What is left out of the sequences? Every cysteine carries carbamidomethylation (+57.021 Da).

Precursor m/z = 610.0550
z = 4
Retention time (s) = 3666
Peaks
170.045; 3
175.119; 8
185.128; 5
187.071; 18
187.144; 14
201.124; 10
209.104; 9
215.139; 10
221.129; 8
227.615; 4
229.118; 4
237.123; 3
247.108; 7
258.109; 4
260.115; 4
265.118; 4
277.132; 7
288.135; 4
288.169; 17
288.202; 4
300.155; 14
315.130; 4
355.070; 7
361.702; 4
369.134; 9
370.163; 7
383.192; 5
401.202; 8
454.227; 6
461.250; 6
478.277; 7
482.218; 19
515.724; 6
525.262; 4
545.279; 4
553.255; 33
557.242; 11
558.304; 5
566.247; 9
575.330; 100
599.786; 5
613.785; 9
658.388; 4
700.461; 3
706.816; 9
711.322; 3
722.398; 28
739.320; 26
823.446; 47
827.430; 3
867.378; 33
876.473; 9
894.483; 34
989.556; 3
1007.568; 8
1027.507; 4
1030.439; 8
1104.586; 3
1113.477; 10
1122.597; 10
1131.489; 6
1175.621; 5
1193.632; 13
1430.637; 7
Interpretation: HACLAGEQYTIADIATFPW[+3.9949]LR
Posterior probability: 90%
Elemental formula: C110H165N29O32S
Error: +0.5 ppm
Share of listed intensity explained: 92%
Bonds covered: 18 of 20
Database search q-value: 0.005
Measured neutral mass: 2436.191 Da
Order not shown by the fragments: H1-A2, G6-E7
Matched peaks: 175.12 (y1 +R) | 288.20 (y2 +L) | 478.28 (y3 +W[+3.9949]) | 575.33 (y4 +P) | 288.17 (y4^2+) | 722.40 (y5 +F) | 361.70 (y5^2+) | 823.45 (y6 +T) | 894.48 (y7 +A) | 1007.57 (y8 +I) | 1122.60 (y9 +D) | 1193.63 (y10 +A) | 209.10 (b2 +HA) | 369.13 (b3 +C) | 482.22 (b4 +L) | 553.26 (b5 +A) | 277.13 (b5^2+) | 739.32 (b7 +GE) | 370.16 (b7^2+) | 867.38 (b8 +Q) | 1030.44 (b9 +Y) | 515.72 (b9^2+) | 1131.49 (b10 +T) | 566.25 (b10^2+) | 1430.64 (b13 +IAD) | 461.25 (y3-NH3) | 558.30 (y4-NH3) | 876.47 (y7-H2O) | 989.56 (y8-H2O) | 1104.59 (y9-H2O) | 1175.62 (y10-H2O) | 1113.48 (b10-H2O) | 557.24 (b10-H2O^2+) | 613.79 (b11-H2O^2+) | 706.82 (b13-H2O^2+) | 454.23 (a4) | 525.26 (a5) | 711.32 (a7) | 185.13 (LA internal) | 187.07 (GE internal) | 187.14 (TI-CO internal) | 201.12 (DI-CO internal) | 215.14 (TI internal) | 229.12 (DI internal) | 237.12 (YT-CO internal) | 247.11 (YT-H2O internal) | 258.11 (EQ internal) | 265.12 (YT internal) | 288.14 (PW[+3.9949] internal) | 300.16 (IAD internal) | 315.13 (GEQ internal) | 401.20 (TIAD internal)

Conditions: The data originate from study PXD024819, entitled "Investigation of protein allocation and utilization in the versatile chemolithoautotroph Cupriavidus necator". The biological source of the sample is Cupriavidus necator H16. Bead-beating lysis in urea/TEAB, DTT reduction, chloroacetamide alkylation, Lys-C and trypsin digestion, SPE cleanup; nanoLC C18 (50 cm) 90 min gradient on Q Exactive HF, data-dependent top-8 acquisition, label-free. Recorded for this sample: strain: H16 (DSM 428); genome: GCA_000009285.2; material: whole cells; setting: chemostat steady state; medium: minimal medium, ammonium limitation (fructose carbon source); dilution rate: 0.25 per hour. Proteins were subjected to digestion with trypsin. MS instrument: Q Exactive HF | fragmentation: HCD.